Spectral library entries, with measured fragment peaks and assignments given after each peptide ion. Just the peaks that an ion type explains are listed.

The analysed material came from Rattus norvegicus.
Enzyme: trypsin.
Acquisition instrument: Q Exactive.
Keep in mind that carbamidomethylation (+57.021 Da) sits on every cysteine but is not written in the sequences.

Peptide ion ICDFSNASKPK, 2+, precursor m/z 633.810
120.080; 127 (imm(F)) / 129.103; 743 (y1-H2O)
133.043; 268 (imm(C(cam))) / 147.113; 239 (y1)
216.134; 263 (int. SK) / 226.154; 247 (y2-H2O)
244.164; 1000 (y2) / 246.127; 337 (a2)
273.120; 418 (int. SNA) / 274.120; 585 (b2)
276.064; 685 (int. CD) / 372.263; 227 (y3)
389.150; 511 (b3) / 459.290; 244 (y4)
530.329; 150 (y5) / 577.273; 237 (y10++)
644.378; 151 (y6) / 731.411; 544 (y7)
878.465; 482 (y8) / 993.483; 879 (y9)
1153.533; 416 (y10)
Conf.: almost certain, 99%